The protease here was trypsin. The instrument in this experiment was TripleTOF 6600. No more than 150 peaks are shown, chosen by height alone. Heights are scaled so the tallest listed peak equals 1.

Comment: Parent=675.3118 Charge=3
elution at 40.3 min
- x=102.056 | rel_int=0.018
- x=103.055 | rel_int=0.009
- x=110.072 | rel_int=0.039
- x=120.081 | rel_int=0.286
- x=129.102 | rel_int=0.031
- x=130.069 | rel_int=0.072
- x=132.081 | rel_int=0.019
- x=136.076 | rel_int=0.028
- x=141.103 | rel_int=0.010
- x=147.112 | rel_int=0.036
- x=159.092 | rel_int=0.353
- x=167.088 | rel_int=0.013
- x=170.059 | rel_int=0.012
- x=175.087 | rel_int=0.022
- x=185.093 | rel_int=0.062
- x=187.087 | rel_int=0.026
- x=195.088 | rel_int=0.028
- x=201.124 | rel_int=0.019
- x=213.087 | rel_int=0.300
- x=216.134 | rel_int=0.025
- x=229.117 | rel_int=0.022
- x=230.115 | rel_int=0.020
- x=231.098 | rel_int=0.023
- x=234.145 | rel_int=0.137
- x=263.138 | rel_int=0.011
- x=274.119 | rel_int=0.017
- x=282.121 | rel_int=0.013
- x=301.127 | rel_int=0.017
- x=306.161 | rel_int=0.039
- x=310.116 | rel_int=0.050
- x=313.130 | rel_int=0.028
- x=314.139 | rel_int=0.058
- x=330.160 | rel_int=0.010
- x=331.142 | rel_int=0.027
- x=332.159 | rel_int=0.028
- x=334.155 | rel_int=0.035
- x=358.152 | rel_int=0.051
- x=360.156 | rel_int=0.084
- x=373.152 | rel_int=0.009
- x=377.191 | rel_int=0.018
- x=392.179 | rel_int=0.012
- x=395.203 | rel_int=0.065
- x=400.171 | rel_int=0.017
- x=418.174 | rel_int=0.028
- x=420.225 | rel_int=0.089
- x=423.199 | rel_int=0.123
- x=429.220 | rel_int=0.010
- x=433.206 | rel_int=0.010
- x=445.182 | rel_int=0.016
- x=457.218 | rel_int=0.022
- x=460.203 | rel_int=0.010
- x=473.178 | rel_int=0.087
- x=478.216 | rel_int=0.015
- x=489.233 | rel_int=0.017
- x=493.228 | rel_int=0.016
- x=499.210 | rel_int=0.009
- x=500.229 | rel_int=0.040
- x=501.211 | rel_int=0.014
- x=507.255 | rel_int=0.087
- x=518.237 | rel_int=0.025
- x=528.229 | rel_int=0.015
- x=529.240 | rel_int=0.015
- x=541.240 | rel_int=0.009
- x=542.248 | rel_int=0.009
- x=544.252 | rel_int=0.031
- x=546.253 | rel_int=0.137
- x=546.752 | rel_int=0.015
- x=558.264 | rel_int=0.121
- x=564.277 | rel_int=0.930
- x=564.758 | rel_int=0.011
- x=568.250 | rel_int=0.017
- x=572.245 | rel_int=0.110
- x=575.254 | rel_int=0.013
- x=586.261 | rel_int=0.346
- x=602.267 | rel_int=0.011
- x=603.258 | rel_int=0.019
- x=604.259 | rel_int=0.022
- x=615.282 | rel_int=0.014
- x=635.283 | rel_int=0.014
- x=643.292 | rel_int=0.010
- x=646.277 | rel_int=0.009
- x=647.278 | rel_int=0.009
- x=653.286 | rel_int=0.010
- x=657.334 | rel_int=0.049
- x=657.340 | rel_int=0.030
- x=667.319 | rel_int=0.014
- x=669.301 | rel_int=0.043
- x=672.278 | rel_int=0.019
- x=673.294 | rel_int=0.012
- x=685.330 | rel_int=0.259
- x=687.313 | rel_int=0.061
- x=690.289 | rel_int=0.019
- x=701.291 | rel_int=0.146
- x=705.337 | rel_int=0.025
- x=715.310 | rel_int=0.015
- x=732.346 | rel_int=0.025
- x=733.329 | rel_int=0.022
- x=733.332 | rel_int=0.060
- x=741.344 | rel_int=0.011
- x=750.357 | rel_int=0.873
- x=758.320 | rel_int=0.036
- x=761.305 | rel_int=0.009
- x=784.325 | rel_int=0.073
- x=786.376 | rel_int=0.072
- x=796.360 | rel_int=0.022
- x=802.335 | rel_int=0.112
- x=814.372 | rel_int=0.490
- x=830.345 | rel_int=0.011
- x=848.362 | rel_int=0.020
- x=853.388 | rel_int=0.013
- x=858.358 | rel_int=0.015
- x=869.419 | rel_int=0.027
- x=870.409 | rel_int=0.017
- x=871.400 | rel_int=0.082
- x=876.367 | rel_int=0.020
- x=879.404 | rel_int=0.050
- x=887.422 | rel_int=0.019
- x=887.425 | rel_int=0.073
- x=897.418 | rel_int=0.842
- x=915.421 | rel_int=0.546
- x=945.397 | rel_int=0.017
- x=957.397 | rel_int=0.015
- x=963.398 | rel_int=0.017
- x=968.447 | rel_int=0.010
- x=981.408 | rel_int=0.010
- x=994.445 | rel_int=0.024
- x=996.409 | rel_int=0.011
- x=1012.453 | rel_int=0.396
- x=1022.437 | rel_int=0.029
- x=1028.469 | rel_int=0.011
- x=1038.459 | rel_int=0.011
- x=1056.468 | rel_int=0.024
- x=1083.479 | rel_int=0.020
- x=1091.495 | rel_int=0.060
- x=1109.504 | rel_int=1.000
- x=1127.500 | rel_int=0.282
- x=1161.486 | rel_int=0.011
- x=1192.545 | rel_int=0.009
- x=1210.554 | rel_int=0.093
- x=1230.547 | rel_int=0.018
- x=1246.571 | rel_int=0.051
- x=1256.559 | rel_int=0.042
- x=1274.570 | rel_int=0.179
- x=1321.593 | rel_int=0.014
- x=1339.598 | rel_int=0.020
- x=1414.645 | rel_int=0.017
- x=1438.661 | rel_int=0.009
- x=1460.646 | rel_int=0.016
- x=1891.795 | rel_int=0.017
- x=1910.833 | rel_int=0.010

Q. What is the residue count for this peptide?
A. Number of residues: 17.

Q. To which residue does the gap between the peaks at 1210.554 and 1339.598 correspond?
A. The spacing comes out at 129.044. That corresponds to glutamate (E), residue mass 129.043.

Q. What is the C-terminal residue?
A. K = lysine.

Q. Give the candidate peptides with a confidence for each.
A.
  IDGHYVETPDFWGSWSK - 0.99

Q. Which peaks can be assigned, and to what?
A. 147.112 (y1), 234.145 (y2), 420.225 (y3), 507.255 (y4), 564.277 (y5), 750.357 (y6), 897.418 (y7), 1012.453 (y8), 1109.504 (y9), 1210.554 (y10), 1339.598 (y11), 1438.661 (y12), 1910.833 (y16), 229.117 (b2), 423.199 (b4), 586.261 (b5), 685.330 (b6), 814.372 (b7), 915.421 (b8), 1127.500 (b10), 1274.570 (b11), 1460.646 (b12), 129.102 (y1-H2O), 216.134 (y2-H2O), 732.346 (y6-H2O), 733.332 (y6-NH3), 1091.495 (y9-H2O), 546.253 (y9-H2O++), 1192.545 (y10-H2O), 1321.593 (y11-H2O), 568.250 (b5-H2O), 667.319 (b6-H2O), 796.360 (b7-H2O), 1256.559 (b11-H2O), 201.124 (a2), 395.203 (a4), 558.264 (a5), 657.334 (a6), 786.376 (a7), 887.425 (a8), 1246.571 (a11), 669.301 (precursor-H2O+++), 185.093 (int(PD-CO)), 195.088 (int(GH)), 213.087 (int(PD)), 231.098 (int(ET)), 263.138 (int(YV)), 274.119 (int(SW)), 301.127 (int(HY)), 306.161 (int(FW-CO)), 310.116 (int(DGH)), 313.130 (int(WGS-H2O)), 331.142 (int(WGS)), 334.155 (int(FW)), 358.152 (int(GHY)), 360.156 (int(PDF)), 392.179 (int(YVE)), 418.174 (int(GSWS)), 457.218 (int(GHYV)), 473.178 (int(DGHY)), 493.228 (int(YVET)), 529.240 (int(HYVE)), 603.258 (int(PDFWG)), 690.289 (int(PDFWGS)), 102.056 (imm. E), 110.072 (imm. H), 120.081 (imm. F), 136.076 (imm. Y), 159.092 (imm. W), 546.752 (y9-H2O++ 13C)